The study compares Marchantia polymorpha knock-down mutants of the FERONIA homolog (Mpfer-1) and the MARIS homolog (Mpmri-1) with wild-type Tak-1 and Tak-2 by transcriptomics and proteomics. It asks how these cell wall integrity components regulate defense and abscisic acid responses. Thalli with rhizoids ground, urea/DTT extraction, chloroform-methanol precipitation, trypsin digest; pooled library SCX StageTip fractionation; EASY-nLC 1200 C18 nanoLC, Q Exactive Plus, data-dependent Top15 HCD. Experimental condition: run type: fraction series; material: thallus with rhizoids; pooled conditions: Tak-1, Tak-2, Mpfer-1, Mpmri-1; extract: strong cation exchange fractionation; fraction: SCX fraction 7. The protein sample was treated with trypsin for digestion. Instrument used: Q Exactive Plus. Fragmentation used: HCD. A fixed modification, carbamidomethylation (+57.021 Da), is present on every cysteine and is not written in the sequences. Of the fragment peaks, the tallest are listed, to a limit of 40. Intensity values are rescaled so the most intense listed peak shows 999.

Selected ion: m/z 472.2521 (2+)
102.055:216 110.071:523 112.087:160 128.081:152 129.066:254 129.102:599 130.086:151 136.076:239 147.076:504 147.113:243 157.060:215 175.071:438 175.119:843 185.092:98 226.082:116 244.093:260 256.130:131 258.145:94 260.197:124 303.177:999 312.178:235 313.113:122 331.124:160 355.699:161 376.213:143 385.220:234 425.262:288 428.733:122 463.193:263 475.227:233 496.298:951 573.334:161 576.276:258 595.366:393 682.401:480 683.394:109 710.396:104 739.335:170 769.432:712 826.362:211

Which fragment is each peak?
y1 175.119
y2 312.178
y3 425.262
y4 496.298
y5 595.366
y6 682.401
y7 769.432
y7^2 385.220
y8^2 428.733
b2 175.071
y7-H2O^2 376.213
b2-H2O 157.060
b3-H2O 244.093
b4-H2O 331.124
a2 147.076
int SVA 258.145
imm(H) 110.071
imm(R-NH3) 112.087

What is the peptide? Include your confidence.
{"SSSSVALHR": 0.99}